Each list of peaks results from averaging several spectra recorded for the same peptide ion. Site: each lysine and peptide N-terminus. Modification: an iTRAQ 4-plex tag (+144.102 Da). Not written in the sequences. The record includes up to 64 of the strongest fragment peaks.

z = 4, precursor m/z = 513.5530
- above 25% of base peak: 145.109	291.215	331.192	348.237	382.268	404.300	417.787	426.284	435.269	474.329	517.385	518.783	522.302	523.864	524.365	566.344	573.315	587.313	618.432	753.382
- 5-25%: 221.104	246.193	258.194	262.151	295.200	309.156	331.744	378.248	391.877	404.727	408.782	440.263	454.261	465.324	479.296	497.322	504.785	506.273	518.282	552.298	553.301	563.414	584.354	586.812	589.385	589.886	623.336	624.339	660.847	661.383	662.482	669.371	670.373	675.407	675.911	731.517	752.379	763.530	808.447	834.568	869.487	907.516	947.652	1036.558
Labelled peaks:
b7(2+) 587.313
y2 404.300
b6(2+) 518.783
y1 291.215
y4 618.432
b3(2+) 331.192
y3 517.385
cleaved tag 145.109
b6 1036.558
b3 661.383
b5(2+) 454.261
b4(2+) 404.727
y5 731.517
b5 907.516
b4 808.447
b7(3+) 391.877
b8(2+) 660.847
Peptide: EKDFVEHFITILK
Estimated confidence: 99%
Modified residues: only the fixed ones
Explained intensity: 43%
Bond coverage: 10 of 12

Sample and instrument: The sample originates from Plasmodium falciparum. Dissociation method: HCD.